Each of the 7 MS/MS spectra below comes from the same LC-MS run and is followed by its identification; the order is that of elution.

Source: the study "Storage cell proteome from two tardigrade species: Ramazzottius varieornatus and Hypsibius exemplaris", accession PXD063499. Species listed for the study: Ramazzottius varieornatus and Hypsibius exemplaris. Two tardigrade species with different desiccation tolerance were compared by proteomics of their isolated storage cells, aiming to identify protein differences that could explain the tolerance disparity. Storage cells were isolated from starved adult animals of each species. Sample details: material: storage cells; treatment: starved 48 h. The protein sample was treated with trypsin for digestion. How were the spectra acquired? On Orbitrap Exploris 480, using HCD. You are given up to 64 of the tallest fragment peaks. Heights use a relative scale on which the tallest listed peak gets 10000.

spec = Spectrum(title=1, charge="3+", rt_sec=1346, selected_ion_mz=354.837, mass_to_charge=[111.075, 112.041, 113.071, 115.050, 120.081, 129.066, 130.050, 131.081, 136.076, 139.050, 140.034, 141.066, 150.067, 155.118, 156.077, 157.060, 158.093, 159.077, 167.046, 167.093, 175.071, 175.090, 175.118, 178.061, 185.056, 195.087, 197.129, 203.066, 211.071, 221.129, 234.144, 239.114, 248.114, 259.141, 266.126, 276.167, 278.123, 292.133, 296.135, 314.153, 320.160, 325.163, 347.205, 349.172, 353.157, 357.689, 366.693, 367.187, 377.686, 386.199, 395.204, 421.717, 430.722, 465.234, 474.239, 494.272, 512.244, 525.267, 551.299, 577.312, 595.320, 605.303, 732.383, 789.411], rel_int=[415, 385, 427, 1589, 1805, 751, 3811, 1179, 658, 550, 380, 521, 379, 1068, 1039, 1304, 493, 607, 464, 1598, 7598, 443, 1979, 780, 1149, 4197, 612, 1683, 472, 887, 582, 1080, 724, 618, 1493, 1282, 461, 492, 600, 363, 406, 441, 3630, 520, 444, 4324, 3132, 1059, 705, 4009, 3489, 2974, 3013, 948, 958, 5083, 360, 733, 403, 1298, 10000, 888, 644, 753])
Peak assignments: [(595.320, "y5"), (175.071, "a2"), (494.272, "y4"), (357.689, "y6-H2O++"), (195.087, "internal-GH"), (386.199, "y7-H2O++"), (347.205, "y3"), (395.204, "y7++"), (366.693, "y6++"), (430.722, "y8++"), (421.717, "y8-H2O++"), (175.118, "y1"), (120.081, "Imm-F"), (203.066, "b2"), (167.093, "internal-GH-CO"), (266.126, "internal-AGH"), (577.312, "y5-H2O"), (276.167, "y2"), (131.081, "internal-SA-CO"), (185.056, "b2-H2O"), (239.114, "internal-HT"), (474.239, "y9++"), (465.234, "y9-H2O++"), (129.066, "internal-AG"), (732.383, "y6"), (259.141, "y2-NH3"), (159.077, "internal-SA"), (296.135, "internal-GHT"), (141.066, "internal-SA-H2O"), (158.093, "y1-NH3"), (278.123, "internal-GHT-H2O"), (353.157, "internal-SAGH"), (320.160, "internal-TFA")]
Peptide call: DSAGHTFATR - 99%
Source protein: 40S ribosomal protein S4 (RvY_03959-1, A0A1D1UZ68)
Organism: Ramazzottius varieornatus
Residues whose order the peaks leave open: none

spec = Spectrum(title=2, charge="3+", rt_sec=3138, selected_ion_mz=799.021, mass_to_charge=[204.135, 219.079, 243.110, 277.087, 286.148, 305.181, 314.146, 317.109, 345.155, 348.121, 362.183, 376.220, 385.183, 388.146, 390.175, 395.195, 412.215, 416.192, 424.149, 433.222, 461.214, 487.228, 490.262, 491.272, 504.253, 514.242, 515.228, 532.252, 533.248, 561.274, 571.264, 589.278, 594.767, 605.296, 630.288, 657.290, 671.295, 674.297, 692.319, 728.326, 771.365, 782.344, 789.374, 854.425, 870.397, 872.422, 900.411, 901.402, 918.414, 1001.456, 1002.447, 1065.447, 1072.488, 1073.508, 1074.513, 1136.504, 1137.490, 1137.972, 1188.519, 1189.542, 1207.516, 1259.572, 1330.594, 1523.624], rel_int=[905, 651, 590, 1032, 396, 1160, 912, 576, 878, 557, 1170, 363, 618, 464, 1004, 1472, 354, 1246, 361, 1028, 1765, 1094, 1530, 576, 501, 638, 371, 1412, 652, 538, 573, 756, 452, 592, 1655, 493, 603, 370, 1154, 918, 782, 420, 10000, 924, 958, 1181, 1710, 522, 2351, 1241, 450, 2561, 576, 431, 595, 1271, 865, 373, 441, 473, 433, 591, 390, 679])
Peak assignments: [(789.374, "y9"), (1065.447, "y11"), (918.414, "y10"), (461.214, "b6"), (900.411, "y10-H2O"), (490.262, "y6"), (395.195, "y9++"), (532.252, "b7"), (1136.504, "y12"), (1001.456, "y11-CH4SO"), (872.422, "b11"), (362.183, "a5"), (305.181, "y3"), (692.319, "y8"), (277.087, "internal-M(+15.99)E"), (433.222, "a6"), (390.175, "b5"), (854.425, "b11-H2O"), (204.135, "y2"), (771.365, "y9-H2O"), (589.278, "b8"), (1523.624, "y16"), (219.079, "internal-AM(+15.99)"), (514.242, "b7-H2O"), (605.296, "y7"), (1259.572, "b15"), (243.110, "internal-GGGA"), (317.109, "internal-SDN"), (1072.488, "y12-CH4SO"), (571.264, "b8-H2O"), (348.121, "internal-AM(+15.99)E"), (561.274, "a8"), (901.402, "y10-NH3"), (504.253, "a7"), (388.146, "internal-SDNA"), (1188.519, "b14"), (1207.516, "y13"), (1330.594, "b16"), (674.297, "y8-H2O"), (376.220, "y4")]
Peptide call: FGGGAAAGPSVSDNAAM(+15.99)EPSDGGATGK - 99%
Source protein: Eukaryotic translation initiation factor 3 subunit G (RvY_15000-1, A0A1D1W0E6)
Organism: Ramazzottius varieornatus
Residues whose order the peaks leave open: F1-A5, P9-V11, S12-N14, G26-K27

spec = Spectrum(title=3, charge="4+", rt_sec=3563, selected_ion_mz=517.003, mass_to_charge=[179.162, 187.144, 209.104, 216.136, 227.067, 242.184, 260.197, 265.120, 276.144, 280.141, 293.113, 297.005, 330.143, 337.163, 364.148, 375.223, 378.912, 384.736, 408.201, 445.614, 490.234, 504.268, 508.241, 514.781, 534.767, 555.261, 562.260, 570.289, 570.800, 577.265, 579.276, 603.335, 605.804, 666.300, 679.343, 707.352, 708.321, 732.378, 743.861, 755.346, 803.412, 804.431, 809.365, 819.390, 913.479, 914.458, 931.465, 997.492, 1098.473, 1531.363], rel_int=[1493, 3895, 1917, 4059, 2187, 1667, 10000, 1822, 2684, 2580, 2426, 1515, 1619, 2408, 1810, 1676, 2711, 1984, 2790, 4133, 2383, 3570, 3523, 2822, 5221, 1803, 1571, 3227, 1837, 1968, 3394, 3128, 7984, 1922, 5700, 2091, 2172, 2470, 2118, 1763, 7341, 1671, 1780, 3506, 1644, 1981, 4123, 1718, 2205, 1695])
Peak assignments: [(260.197, "y2"), (605.804, "y11++"), (803.412, "y7"), (679.343, "y12++"), (534.767, "y9++"), (931.465, "y8"), (216.136, "b2"), (504.268, "y4"), (508.241, "b4"), (579.276, "b5"), (570.289, "y10++"), (603.335, "y5"), (408.201, "internal-AAHQ"), (280.141, "internal-AAH"), (732.378, "y6"), (293.113, "internal-YE"), (337.163, "internal-AHQ"), (490.234, "b4-H2O"), (708.321, "b6"), (743.861, "y13++"), (914.458, "y8-NH3"), (209.104, "internal-AH"), (265.120, "internal-YE-CO"), (364.148, "internal-YEA"), (375.223, "y3")]
Peptide call: SKYEAEFAAHQAEVEDLK - 99%
Source protein: Paramyosin (RvY_15115-1, A0A1D1VXA4)
Organism: Ramazzottius varieornatus
Residues whose order the peaks leave open: S1-K2, Y3-E4, L17-K18

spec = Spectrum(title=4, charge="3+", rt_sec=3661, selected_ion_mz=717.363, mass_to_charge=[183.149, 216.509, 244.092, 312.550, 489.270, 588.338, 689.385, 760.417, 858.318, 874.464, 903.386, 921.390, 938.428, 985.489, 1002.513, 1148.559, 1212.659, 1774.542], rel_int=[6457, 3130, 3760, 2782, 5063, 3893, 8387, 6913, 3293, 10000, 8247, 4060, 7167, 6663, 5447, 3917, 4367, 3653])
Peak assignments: [(874.464, "y8"), (689.385, "y6"), (938.428, "b8"), (760.417, "y7"), (985.489, "y9-NH3"), (1002.513, "y9"), (489.270, "y4"), (1212.659, "y11"), (921.390, "b8-NH3"), (1148.559, "b10"), (588.338, "y5"), (244.092, "internal-QD")]
Peptide call: QEEAHELTPLQNATVQDVK - 90%
Source protein: Major facilitator superfamily (MFS) profile domain-containing protein (RvY_01104-1, A0A1D1UFI0)
Organism: Ramazzottius varieornatus
Residues whose order the peaks leave open: Q1-T8, P9-L10, Q16-K19

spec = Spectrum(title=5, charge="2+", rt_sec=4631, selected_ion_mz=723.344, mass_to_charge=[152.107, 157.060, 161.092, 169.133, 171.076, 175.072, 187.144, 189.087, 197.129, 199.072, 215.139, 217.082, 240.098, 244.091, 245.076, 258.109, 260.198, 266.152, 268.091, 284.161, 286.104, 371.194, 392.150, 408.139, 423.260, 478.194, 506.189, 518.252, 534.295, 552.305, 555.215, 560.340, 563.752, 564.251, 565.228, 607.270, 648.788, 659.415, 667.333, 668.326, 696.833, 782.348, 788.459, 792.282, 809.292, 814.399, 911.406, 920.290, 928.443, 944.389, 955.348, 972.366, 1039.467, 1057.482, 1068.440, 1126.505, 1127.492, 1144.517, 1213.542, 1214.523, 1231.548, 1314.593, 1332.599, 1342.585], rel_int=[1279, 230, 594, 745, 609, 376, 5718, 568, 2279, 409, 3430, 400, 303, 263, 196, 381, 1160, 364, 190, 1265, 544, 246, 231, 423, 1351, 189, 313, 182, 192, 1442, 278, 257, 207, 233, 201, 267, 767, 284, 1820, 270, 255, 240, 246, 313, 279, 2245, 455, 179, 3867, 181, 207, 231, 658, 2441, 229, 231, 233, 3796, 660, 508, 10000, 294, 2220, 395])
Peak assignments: [(1231.548, "y10"), (187.144, "a2"), (928.443, "y7"), (1144.517, "y9"), (215.139, "b2"), (1057.482, "y8"), (197.129, "b2-H2O"), (814.399, "y6"), (1332.599, "y11"), (667.333, "y5"), (552.305, "y4"), (423.260, "y3"), (284.161, "b3-H2O"), (260.198, "y2"), (1213.542, "y10-H2O"), (1039.467, "y8-H2O"), (171.076, "internal-TS-H2O"), (161.092, "internal-TS-CO"), (189.087, "internal-TS"), (1214.523, "y10-NH3"), (408.139, "internal-DEY"), (199.072, "internal-SE-H2O"), (217.082, "internal-SE"), (175.072, "internal-SS"), (506.189, "internal-ENFD"), (1314.593, "y11-H2O"), (607.270, "y10-H2O++"), (244.091, "internal-EN"), (371.194, "b4-H2O"), (564.251, "y9-NH3++"), (1127.492, "y9-NH3"), (1126.505, "y9-H2O"), (157.060, "internal-SS-H2O"), (563.752, "y9-H2O++"), (245.076, "internal-DE"), (534.295, "y4-H2O"), (478.194, "internal-SENF"), (518.252, "b5")]
Peptide call: LTSSENFDEYLK - 99%
Source protein: FABP5 (RvY_15380, A0A1D1VUR4)
Organism: Ramazzottius varieornatus
Residues whose order the peaks leave open: L11-K12

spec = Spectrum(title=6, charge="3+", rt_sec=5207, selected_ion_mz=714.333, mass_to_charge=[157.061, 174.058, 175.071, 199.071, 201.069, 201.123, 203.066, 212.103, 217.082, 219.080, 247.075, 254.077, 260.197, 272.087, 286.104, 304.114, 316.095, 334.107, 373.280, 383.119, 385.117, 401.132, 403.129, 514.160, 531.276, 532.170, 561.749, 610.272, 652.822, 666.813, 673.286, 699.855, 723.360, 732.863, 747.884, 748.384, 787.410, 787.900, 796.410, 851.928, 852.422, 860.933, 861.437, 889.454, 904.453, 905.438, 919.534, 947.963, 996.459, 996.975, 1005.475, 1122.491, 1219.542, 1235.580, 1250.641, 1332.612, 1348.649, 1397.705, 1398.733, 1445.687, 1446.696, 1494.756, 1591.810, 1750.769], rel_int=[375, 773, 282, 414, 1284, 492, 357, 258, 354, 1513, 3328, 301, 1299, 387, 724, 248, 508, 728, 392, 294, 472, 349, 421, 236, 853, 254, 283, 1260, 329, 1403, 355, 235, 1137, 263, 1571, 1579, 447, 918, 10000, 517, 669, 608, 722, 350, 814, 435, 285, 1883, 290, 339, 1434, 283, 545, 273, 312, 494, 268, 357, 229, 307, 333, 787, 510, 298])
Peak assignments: [(796.410, "y13++"), (247.075, "b2"), (947.963, "y16++"), (748.384, "y12++ iso1"), (747.884, "y12++"), (219.080, "a2"), (1005.475, "y17++"), (260.197, "y2"), (787.900, "y13-NH3++"), (904.453, "y15++"), (1494.756, "y12"), (334.107, "b3"), (286.104, "internal-SSE-H2O"), (861.437, "y14++ iso1"), (852.422, "y14-NH3++"), (860.933, "y14++"), (851.928, "y14-H2O++"), (1591.810, "y13"), (316.095, "b3-H2O"), (787.410, "y13-H2O++"), (403.129, "b4-H2O"), (199.071, "internal-SE-H2O"), (373.280, "y3"), (157.061, "internal-SS-H2O"), (1397.705, "y11"), (203.066, "internal-DS"), (673.286, "internal-PPFSED"), (217.082, "internal-SE"), (1250.641, "y10"), (919.534, "y7"), (175.071, "internal-SS"), (532.170, "b5-H2O"), (304.114, "internal-SSE")]
Peptide call: MDSSEPPFSEDRFNEIIK - 99%
Source protein: Elongation factor 1-alpha (RvY_12370-1, A0A1D1VJB8)
Organism: Ramazzottius varieornatus
Residues whose order the peaks leave open: S9-D11, R12-E15, I17-K18

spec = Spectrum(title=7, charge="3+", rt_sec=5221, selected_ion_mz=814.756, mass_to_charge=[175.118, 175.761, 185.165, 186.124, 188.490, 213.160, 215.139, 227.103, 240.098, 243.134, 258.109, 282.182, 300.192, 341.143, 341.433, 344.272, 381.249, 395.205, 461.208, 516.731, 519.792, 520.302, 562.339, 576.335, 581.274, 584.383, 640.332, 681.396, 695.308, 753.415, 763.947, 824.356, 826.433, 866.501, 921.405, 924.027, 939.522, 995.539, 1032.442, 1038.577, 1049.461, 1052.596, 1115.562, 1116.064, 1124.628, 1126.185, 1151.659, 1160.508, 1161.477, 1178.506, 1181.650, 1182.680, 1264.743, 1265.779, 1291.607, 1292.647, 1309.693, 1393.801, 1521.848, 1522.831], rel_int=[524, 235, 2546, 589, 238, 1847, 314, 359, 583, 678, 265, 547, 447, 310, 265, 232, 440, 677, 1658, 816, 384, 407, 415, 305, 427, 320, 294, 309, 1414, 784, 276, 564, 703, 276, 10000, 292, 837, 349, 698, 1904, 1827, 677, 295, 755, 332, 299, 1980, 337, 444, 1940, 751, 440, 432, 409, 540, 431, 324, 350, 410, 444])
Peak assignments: [(921.405, "y8"), (185.165, "a2"), (1151.659, "b11"), (1178.506, "y10"), (1038.577, "b10"), (213.160, "b2"), (1049.461, "y9"), (461.208, "y8++"), (695.308, "y6"), (516.731, "y9-NH3++"), (1116.064, "y20++ iso1"), (1032.442, "y9-NH3"), (243.134, "internal-EL"), (395.205, "y3"), (186.124, "internal-GK"), (240.098, "internal-EQ-H2O"), (824.356, "y7"), (282.182, "b3-H2O"), (1291.607, "y11"), (175.118, "y1"), (300.192, "b3"), (1161.477, "y10-NH3"), (381.249, "b4-H2O"), (1264.743, "b12"), (581.274, "y5"), (1521.848, "b14"), (519.792, "b10++"), (227.103, "internal-PE"), (1393.801, "b13"), (1160.508, "y10-H2O"), (584.383, "b6"), (215.139, "internal-EL-CO"), (341.143, "internal-PEN"), (576.335, "b11++"), (1115.562, "y20++"), (258.109, "internal-EQ")]
Peptide call: IVSVGKPVEELLEQPENGEGYR - 99%
Source protein: Alanine--tRNA ligase (RvY_15107-1, A0A1D1W0P8)
Organism: Ramazzottius varieornatus
Residues whose order the peaks leave open: I1-V2, V4-K6, P7-E10, G18-E19, G20-Y21